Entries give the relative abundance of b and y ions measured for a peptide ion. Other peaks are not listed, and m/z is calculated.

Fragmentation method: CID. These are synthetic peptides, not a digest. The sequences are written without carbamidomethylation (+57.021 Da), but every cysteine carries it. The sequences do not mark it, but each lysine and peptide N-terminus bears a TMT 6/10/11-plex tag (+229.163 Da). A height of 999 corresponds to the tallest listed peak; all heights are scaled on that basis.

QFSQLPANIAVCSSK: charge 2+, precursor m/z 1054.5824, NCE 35
358.229 60 b1
376.276 30 y1
463.308 30 y2
505.297 70 b2
550.340 60 y3
592.329 80 b3
710.370 220 y4
720.388 470 b4
809.439 110 y5
833.472 639 b5
880.476 240 y6
930.525 20 b6
993.560 60 y7
1001.562 60 b7
1107.603 80 y8
1115.605 60 b8
1178.640 30 y9
1228.689 110 b9
1275.693 999 y10
1299.726 80 b10
1388.777 160 y11
1398.794 90 b11
1516.835 40 y12
1558.825 20 b12
1603.868 70 y13
1732.889 10 b14
1750.936 60 y14

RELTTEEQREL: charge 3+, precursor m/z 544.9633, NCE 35
258.161 214 b2++
314.703 71 b3++
365.226 143 b4++
386.271 143 b1
402.198 143 y6++
415.750 357 b5++
417.246 143 y3
452.722 143 y7++
480.272 999 b6++
515.314 214 b2
608.822 285 b8++
674.347 571 y5
729.446 143 b4
751.394 143 b10++
803.389 285 y6
904.437 214 y7
1118.569 71 y9

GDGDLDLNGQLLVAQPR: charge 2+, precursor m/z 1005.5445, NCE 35
400.230 30 y3
402.219 90 b2
459.240 40 b3
471.267 100 y4
570.336 90 y5
574.267 559 b4
683.420 80 y6
687.351 90 b5
796.504 90 y7
802.378 999 b6
915.462 130 b7
924.562 40 y8
981.584 170 y9
1029.505 110 b8
1086.526 40 b9
1095.627 170 y10
1208.711 959 y11
1214.585 130 b10
1323.738 140 y12
1327.669 100 b11
1436.822 430 y13
1440.753 110 b12
1539.822 100 b13
1551.849 30 y14
1608.870 110 y15
1610.859 70 b14
1738.917 50 b15
1835.970 30 b16

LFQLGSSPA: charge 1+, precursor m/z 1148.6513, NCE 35
343.254 20 b1
490.323 80 b2
531.277 10 y6
618.381 280 b3
659.336 10 y7
731.465 270 b4
788.487 200 b5
806.404 20 y8
875.519 380 b6
962.551 999 b7
1059.604 20 b8

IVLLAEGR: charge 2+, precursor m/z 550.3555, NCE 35
175.119 50 y1
232.140 729 y2
343.254 330 b1
361.183 20 y3
432.220 60 y4
442.323 280 b2
545.304 90 y5
555.407 210 b3
658.388 220 y6
668.491 420 b4
739.528 420 b5
757.457 609 y7
868.570 999 b6
925.592 100 b7